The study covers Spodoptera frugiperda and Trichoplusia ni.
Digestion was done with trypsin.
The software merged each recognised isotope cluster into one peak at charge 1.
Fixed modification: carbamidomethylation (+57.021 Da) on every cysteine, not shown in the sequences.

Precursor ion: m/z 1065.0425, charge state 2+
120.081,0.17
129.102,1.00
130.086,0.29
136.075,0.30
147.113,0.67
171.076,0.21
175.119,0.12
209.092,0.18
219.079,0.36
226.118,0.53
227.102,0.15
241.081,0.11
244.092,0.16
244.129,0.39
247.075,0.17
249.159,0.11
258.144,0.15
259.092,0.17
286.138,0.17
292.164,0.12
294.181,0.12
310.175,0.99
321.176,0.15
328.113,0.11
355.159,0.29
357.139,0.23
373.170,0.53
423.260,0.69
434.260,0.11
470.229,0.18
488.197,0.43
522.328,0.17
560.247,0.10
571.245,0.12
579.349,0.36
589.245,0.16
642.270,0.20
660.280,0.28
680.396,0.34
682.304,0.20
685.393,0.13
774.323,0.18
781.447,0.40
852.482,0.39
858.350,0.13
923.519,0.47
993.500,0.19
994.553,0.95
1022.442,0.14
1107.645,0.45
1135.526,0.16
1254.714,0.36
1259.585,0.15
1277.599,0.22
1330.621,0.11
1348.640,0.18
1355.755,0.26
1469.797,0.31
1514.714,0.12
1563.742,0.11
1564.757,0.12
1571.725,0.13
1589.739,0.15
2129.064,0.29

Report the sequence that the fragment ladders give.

Neutral precursor mass: 2128.070 Da, from m/z 1065.0425 at charge 2+.

y-ion series, C-terminus onward, starting at 19.018 (water plus a proton):
y1 147.113: +128.095 = K
y2 310.175: +163.062 = Y
y3 423.260: +113.085 = L/I
y4 522.328: +99.068 = V
y5 579.349: +57.021 = G
y6 680.396: +101.047 = T
y7 781.447: +101.051 = T
y8 852.482: +71.035 = A
y9 923.519: +71.037 = A
y10 994.553: +71.034 = A
y11 1107.645: +113.092 = L/I
y12 1254.714: +147.069 = F
y13 1355.755: +101.041 = T
y14 1469.797: +114.042 = N
From the end of the y ladder to the whole peptide (MH+): 659.28 = residues not identified by this step

The b ions, taken from the N-terminus, build up from a proton (1.007):
b2 244.129: +243.122 = tentatively D + K, or R + S, order unknown
b3 373.170: +129.041 = E
b4 488.197: +115.027 = D
b5 589.245: +101.048 = T
b6 660.280: +71.035 = A
b7 774.323: +114.043 = N
b9 1022.442: +248.119 = tentatively F + T, order unknown
b10 1135.526: +113.084 = L/I
b12 1277.599: +142.073 = a mass that would fit A + A
b13 1348.640: +71.041 = A

Reading, N- to C-terminus: <gap 243.122>EDTANTFLAAATTGVLYK (unresolved stretches are given as masses). I and L are not distinguished.

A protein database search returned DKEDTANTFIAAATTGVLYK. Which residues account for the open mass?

243.122: DK, 243.122 by calculation
The peptide's calculated mass is 2128.069 Da.

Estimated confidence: confident, 99%
Explained peaks: 129.102 is y1-H2O | 310.175 is y2 | 994.553 is y10 | 423.260 is y3 | 147.113 is y1 | 226.118 is b2-H2O | 373.170 is b3 | 923.519 is y9 | 1107.645 is y11 | 488.197 is b4 | 781.447 is y7 | 244.129 is b2 | 852.482 is y8 | 579.349 is y5 | 1254.714 is y12 | 680.396 is y6 | 1469.797 is y14 | 136.075 is immonium Y | 130.086 is y1-NH3 | 355.159 is b3-H2O | 2129.064 is precursor | 660.280 is b6 | 1355.755 is y13 | 1277.599 is b12 | 642.270 is b6-H2O | 774.323 is b7 | 1348.640 is b13 | 120.081 is immonium F | 522.328 is y4 | 1135.526 is b10 | 589.245 is b5 | 1589.739 is b16-H2O | 227.102 is b2-NH3 | 258.144 is int. KE | 1259.585 is b12-H2O | 1022.442 is b9 | 858.350 is b8-NH3 | 292.164 is y2-H2O | 1330.621 is b13-H2O